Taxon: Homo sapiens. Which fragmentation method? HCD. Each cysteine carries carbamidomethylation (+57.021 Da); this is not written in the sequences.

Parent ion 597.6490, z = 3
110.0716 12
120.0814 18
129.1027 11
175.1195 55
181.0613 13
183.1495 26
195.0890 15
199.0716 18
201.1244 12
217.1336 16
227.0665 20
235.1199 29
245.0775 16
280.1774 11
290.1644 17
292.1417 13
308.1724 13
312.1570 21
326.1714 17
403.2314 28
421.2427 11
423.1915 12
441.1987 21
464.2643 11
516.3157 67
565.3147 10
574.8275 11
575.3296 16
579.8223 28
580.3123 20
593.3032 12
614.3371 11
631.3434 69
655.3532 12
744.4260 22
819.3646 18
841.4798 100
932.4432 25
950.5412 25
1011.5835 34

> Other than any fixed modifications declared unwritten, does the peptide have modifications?
No, none.

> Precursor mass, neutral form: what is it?
The m/z less the proton mass (1.00728), all multiplied by 3, is 1789.925 Da.

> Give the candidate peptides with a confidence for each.
EDITSPHGIPLDLLDR
Confidence: 0.99

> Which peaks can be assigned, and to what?
y7: 841.4798
y5: 631.3434
y4: 516.3157
y1: 175.1195
y9: 1011.5835
internal PH: 235.1199
y3: 403.2314
b9-H2O: 932.4432
y6: 744.4260
b4-H2O: 441.1987
b2-H2O: 227.0665
b8-H2O: 819.3646
internal PLD: 326.1714
b2: 245.0775
internal HG: 195.0890
internal HGI: 308.1724
internal PHG: 292.1417
immonium H: 110.0716
y7^2+: 421.2427
y10^2+: 574.8275